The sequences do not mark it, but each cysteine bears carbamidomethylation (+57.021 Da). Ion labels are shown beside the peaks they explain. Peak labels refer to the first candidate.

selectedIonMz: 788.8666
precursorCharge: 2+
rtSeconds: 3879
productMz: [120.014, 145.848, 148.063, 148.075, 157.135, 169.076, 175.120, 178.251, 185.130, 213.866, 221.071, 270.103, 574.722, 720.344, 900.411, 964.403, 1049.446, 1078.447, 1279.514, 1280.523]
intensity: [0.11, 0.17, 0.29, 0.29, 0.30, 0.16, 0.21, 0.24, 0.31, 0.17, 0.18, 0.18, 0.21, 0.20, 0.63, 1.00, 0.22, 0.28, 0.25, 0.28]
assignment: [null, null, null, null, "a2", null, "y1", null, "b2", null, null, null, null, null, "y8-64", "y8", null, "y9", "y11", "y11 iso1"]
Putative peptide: AILSNNPSEDDM[+15.9949]VR (confidence 90%)
Mods: oxidation on M12
Molecular formula: C63H105N19O26S
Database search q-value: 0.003
Species: Caenorhabditis elegans
Precursor neutral mass: 1575.719 Da
Residues whose order the peaks leave open: A1-I2, S4-N5, P7-V13

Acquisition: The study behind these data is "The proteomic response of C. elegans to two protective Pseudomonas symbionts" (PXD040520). The sample was prepared from Caenorhabditis elegans. Experimental condition: material: whole body; genotype: wild type; treatment: Escherichia coli OP50 (control); time: 12 h post L4 (young adult); medium: peptone-free medium plates. Proteolytic enzyme: trypsin. The instrument in this experiment was Orbitrap Fusion Lumos; ions were fragmented by HCD.